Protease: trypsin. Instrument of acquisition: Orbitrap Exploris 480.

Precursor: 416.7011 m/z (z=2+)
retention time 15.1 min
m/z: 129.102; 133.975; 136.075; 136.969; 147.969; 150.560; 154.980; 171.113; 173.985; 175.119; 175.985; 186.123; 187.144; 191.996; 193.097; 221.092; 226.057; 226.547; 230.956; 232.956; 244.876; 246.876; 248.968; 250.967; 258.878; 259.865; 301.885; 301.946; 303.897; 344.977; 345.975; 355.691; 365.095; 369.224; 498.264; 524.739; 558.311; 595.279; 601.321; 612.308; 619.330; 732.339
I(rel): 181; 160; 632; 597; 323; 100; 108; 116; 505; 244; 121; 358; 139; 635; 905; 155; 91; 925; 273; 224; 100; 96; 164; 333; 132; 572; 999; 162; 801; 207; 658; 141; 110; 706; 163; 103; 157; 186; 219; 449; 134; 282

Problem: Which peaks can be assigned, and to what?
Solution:
y1 +R: 175.119
y3 +PP: 369.224
y4 +E: 498.264
y5 +N: 612.308
b2 +GY: 221.092
y5-NH3: 595.279
a2: 193.097
Y immonium: 136.075

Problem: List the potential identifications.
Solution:
1. GYNEPPR [0.95]